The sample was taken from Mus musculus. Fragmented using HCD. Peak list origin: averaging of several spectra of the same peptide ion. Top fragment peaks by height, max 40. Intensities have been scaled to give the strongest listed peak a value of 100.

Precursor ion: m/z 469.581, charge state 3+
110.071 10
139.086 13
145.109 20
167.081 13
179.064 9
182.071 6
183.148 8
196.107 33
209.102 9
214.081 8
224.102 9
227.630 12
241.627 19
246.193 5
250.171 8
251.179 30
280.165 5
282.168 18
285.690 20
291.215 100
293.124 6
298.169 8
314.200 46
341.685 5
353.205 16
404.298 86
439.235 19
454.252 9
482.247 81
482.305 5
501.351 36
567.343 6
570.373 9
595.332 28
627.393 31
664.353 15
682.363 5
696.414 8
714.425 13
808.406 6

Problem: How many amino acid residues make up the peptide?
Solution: The peptide has 10 residues.

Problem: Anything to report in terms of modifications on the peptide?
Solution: Yes (an iTRAQ 4-plex tag on the N-terminus, phosphorylation on S7 and an iTRAQ 4-plex tag on K10).

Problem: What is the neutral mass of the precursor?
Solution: Using (m/z − 1.00728) × 3, the mass is 1405.721 Da.

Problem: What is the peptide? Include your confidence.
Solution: [iTRAQ4plex]-HAELSGS[Phospho]PLK[iTRAQ4plex] (prob. 0.99)

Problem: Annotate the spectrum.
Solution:
291.215 y1
404.298 y2
501.351 y3
251.179 y3^2+
282.168 b1
353.205 b2
482.247 b3
241.627 b3^2+
595.332 b4
298.169 b4^2+
682.363 b5
341.685 b5^2+
570.373 y4-H3PO4
285.690 y4-H3PO4^2+
627.393 y5-H3PO4
314.200 y5-H3PO4^2+
714.425 y6-H3PO4
664.353 b5-H2O
808.406 b7-H3PO4
454.252 a3
567.343 a4
110.071 immonium H
145.109 whole tag

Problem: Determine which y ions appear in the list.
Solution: y1, y2 and y3.